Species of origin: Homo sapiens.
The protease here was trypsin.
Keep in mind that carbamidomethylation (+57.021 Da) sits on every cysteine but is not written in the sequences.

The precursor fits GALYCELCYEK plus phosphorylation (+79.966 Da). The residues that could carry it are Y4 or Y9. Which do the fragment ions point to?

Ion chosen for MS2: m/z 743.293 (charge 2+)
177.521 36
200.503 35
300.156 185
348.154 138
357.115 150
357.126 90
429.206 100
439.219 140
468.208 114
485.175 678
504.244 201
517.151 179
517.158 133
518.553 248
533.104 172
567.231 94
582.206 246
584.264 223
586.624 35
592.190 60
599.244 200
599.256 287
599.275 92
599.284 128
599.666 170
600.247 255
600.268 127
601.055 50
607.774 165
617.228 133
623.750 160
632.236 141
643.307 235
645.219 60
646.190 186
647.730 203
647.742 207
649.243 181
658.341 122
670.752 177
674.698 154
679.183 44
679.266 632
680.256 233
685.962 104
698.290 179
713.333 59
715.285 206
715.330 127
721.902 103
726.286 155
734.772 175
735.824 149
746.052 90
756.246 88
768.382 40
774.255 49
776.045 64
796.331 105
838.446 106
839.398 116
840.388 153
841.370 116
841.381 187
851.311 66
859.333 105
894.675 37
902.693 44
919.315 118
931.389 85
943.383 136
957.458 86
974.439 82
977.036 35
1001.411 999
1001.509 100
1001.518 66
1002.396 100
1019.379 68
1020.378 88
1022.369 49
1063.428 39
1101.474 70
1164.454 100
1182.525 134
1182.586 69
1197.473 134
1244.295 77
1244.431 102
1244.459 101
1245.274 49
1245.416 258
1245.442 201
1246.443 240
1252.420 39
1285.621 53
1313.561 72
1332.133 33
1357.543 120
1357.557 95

The site turns out to be Y4: GALY(+79.97)CELCYEK. Take b4 at 485.175, y4 at 599.244 and y7 at 1001.411: this evidence fits Y4 and not Y9.

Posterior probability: 0.99
Ions assigned:
m/z 439.219: y3 +YEK
m/z 599.244: y4 +C
m/z 841.381: y6 +EL
m/z 1001.411: y7 +C
m/z 1244.431: y8 +Y(+79.97)
m/z 1357.543: y9 +L
m/z 679.266: y9++
m/z 485.175: b4
m/z 645.219: b5 +C
m/z 774.255: b6 +E
m/z 348.154: y5-NH3++
m/z 670.752: y9-NH3++
m/z 756.246: b6-H2O
m/z 734.772: parent-NH3++
m/z 517.151: internal LY(+79.97)C